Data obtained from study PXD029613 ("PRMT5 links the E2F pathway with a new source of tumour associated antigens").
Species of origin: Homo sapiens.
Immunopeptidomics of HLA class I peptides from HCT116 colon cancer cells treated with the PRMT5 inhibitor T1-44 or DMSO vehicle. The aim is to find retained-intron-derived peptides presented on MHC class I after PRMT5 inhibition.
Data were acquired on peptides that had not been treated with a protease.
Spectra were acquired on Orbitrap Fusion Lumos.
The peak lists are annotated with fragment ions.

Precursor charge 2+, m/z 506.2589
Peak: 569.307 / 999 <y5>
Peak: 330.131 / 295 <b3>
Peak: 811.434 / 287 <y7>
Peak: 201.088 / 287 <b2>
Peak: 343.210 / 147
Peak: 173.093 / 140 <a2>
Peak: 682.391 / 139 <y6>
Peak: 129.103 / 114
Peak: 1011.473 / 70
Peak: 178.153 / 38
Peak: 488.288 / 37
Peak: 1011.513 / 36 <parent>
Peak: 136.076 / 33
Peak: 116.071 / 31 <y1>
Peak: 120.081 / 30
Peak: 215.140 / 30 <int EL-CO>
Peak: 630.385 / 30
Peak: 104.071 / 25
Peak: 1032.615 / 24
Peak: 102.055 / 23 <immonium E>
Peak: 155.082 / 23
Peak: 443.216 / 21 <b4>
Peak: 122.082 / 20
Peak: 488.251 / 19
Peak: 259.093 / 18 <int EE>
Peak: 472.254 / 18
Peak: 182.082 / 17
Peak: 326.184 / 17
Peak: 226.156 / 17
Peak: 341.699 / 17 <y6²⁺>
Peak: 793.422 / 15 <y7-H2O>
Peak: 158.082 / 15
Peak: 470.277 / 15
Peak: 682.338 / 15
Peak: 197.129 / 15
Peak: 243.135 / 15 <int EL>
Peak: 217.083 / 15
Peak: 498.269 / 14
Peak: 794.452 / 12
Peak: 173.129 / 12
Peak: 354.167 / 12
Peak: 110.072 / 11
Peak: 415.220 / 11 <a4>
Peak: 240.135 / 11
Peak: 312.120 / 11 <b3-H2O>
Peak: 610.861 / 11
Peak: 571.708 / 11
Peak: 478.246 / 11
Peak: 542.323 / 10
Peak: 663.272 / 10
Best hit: AEELEAPRP
Confidence: fairly confident
Molecular formula: C43H70N12O16 | Matched intensity: 73% | Bond coverage: 4 of 8 | Protein's organism: Homo sapiens | Observed mass: 1010.503 Da